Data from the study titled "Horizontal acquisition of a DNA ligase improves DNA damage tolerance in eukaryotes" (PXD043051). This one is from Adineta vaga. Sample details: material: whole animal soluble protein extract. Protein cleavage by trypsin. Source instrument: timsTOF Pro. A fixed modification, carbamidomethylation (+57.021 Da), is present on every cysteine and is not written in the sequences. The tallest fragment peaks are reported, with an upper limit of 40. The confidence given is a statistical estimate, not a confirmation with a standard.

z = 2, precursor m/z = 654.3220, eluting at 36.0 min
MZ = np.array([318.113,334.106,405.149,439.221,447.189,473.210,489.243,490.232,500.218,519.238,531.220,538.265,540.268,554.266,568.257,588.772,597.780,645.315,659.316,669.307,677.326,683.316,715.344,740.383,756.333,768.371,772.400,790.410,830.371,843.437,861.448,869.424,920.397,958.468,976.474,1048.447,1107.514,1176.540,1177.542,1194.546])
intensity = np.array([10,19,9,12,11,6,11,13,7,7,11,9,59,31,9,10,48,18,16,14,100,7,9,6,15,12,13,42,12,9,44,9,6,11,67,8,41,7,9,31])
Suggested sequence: LSMDAIHTYEK
Probability: 0.99
Mods: none
Calculated mass: 1306.6227 Da
Precursor error: +5.1 ppm
Matched intensity: 82%
Backbone bonds with an ion: 8 of 10
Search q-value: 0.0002
Neutral mass: 1306.629 Da
Peak annotations: 318.11: int MDA | 334.11: int SMD | 439.22: y3 | 447.19: b4 | 500.22: b5-H2O | 531.22: int HTYE | 540.27: y4 | 554.27: y9 2+ | 588.77: y10-H2O 2+ | 597.78: y10 2+ | 645.32: p-H2O 2+ | 659.32: y5-H2O | 677.33: y5 | 768.37: b7 | 772.40: y6-H2O | 790.41: y6 | 843.44: y7-H2O | 861.45: y7 | 869.42: b8 | 958.47: y8-H2O | 976.47: y8 | 1107.51: y9 | 1176.54: y10-H2O | 1177.54: y10-H2O isotope | 1194.55: y10